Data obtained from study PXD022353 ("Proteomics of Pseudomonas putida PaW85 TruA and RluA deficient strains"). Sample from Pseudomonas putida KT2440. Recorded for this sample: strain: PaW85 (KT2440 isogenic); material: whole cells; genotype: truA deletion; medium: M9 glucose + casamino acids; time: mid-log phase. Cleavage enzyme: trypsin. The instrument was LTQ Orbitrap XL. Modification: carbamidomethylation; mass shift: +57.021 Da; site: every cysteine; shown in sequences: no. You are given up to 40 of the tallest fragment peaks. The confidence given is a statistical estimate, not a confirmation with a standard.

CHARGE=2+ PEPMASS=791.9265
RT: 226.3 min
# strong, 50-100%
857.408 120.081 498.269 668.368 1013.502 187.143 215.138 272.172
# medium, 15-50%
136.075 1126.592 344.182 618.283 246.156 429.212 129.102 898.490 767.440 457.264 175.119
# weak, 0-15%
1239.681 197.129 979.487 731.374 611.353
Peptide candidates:
- TLELLDMVGIPEPR (confidence 99%)
Molecular formula: C70H119N17O22S
Monoisotopic mass: 1581.8436 Da
Precursor mass error: -3.3 ppm
From protein: ABC-type dipeptide transporter (yejF, Q88FE7)
Protein positions: 135-148
Taxon: Pseudomonas putida
Observed mass: 1581.838 Da
Residues whose order the peaks leave open: T1-L2, P11-E12
Peaks accounted for: 498.269 [y4]; 668.368 [y6]; 1013.502 [y9]; 187.143 [a2]; 215.138 [b2]; 272.172 [y2]; 1126.592 [y10]; 344.182 [b3]; 898.490 [y8]; 767.440 [y7]; 457.264 [b4]; 175.119 [y1]; 1239.681 [y11]; 197.129 [b2-H2O]; 611.353 [y5]